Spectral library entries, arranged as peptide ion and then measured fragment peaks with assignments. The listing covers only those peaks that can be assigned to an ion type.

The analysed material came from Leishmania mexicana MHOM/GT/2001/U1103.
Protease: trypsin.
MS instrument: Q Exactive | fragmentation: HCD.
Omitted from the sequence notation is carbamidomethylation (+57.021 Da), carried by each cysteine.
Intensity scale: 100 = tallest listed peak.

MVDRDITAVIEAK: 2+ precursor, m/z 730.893
200.14	7	y2-H2O
201.12	6	y2-NH3
203.12	6	a2
215.14	4	internal IT
218.15	45	y2
243.13	6	internal IE
329.18	18	y3-H2O
347.19	9	y3
416.21	4	b7++
460.28	6	y4
617.27	15	b5
831.40	9	b7
874.45	20	a8
902.44	75	b8
973.52	45	a9
1001.50	100	b9
1114.59	38	b10
1215.64	28	a11
1243.63	34	b11
Conf.: very high, 99%

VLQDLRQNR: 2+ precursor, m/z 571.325
185.16	58	a2
213.16	16	b2
242.15	9	internal LQ
244.09	11	internal QD
272.14	6	y2-NH3
287.16	4	y4++
289.16	9	y2
335.19	11	y5-NH3++
341.22	4	b3
343.71	100	y5++
357.18	9	internal LQD
399.21	5	y3-H2O
400.19	8	y3-NH3
401.22	5	y6++
417.22	26	y3
456.24	6	b4
465.25	5	y7++
512.29	6	internal LRQN
513.28	10	y8-NH3++
521.79	12	y8++
556.29	22	y4-NH3
562.32	5	p-H2O++
562.81	16	p-NH3++
669.38	30	y5-NH3
686.41	5	y5
725.44	6	b6
784.41	49	y6-NH3
801.43	5	y6
853.48	2	b7
912.46	65	y7-NH3
929.49	5	y7
939.54	8	a8
967.53	14	b8
1025.55	26	y8-NH3
Conf.: very high, 99%

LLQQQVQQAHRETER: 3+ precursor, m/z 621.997
199.18	86	a2
200.14	4	internal QV-CO
227.18	26	b2
228.13	4	internal QV
242.15	17	internal LQ
257.12	30	internal QQ
286.15	4	y2-H2O
304.16	5	y2
355.23	11	b3
356.19	10	internal QQV
405.21	18	y3
414.21	5	y6++
449.73	12	y7++
513.75	18	y8++
516.24	11	y4-H2O
534.25	18	y4
568.78	6	y9-H2O++
569.27	15	y9-NH3++
577.79	55	y9++
627.32	60	y10++
673.33	12	y5-NH3
682.34	5	y11-H2O++
682.84	34	y11-NH3++
691.35	84	y11++
746.38	17	y12-H2O++
746.87	57	y12-NH3++
755.38	100	y12++
810.39	40	y6-NH3
810.90	63	y13-NH3++
819.41	78	y13++
875.96	27	y14++
881.42	23	y7-NH3
1009.48	21	y8-NH3
1137.54	15	y9-NH3
1236.61	6	y10-NH3
Conf.: very high, 99%

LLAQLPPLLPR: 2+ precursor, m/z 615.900
183.15	3	internal LP-CO
185.13	4	internal LA
195.11	2	internal PP
199.18	27	a2
200.10	16	internal AQ
211.14	5	internal LP
214.16	3	internal QL-CO
227.18	26	b2
242.15	2	internal QL
255.14	6	y2-NH3
272.17	11	y2
280.20	2	b3-H2O
298.21	8	b3
308.20	7	internal LPP
313.19	16	internal LAQ
324.23	1	internal PLL
346.73	5	y6++
368.23	2	y3-NH3
385.26	3	y3
398.28	2	a4
421.28	13	internal LPPL
426.27	5	b4
498.34	2	y4
511.36	1	a5
539.35	1	b5
595.39	16	y5
675.42	9	y6-NH3
692.45	100	y6
805.53	19	y7
916.57	3	y8-NH3
933.59	9	y8
1004.63	18	y9
Conf.: very high, 99%

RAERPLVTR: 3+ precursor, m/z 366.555
183.15	30	internal PL-CO
200.15	4	a2
201.12	4	internal VT
211.12	5	b2-NH3
211.14	27	internal PL
228.14	27	b2
248.63	6	b4-NH3++
257.15	25	b4++
259.14	23	y2-NH3
276.17	40	y2
286.15	4	internal ER
293.19	4	y5++
297.16	7	b5-NH3++
305.67	4	b5++
310.21	7	internal PLV
329.19	27	a3
339.18	4	b3-H2O
340.16	17	b3-NH3
357.19	57	b3
357.22	4	y3-H2O
358.21	6	y3-NH3
360.88	14	p-NH3+++
371.24	5	y6++
375.24	98	y3
411.75	5	b7++
454.24	16	internal AERP
471.28	50	y8++
488.32	58	y4
496.26	76	b4-NH3
568.35	7	y5-NH3
585.37	100	y5
706.40	8	b6-NH3
724.44	5	y6-NH3
853.49	6	y7-NH3
924.53	5	y8-NH3
Conf.: very high, 99%

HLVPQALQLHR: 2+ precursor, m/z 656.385
185.13	5	internal AL
197.13	9	internal VP
198.12	1	internal PQ-CO
223.16	52	a2
226.12	7	internal PQ
251.15	70	b2
295.15	2	y2-NH3
297.16	8	internal PQA
312.18	4	y2
313.19	2	internal QAL
332.21	85	b3-H2O
350.22	16	b3
379.21	1	internal QLH
408.24	2	y3-NH3
410.24	6	internal PQAL
425.26	2	y3
538.30	5	internal PQALQ
553.32	2	y4
651.38	5	internal PQALQL
666.41	2	y5
720.42	2	y6-NH3
737.44	6	y6
865.50	3	y7
945.53	12	y8-NH3
962.55	100	y8
1044.59	3	y9-NH3
1061.62	34	y9
1174.70	10	y10
Conf.: very high, 99%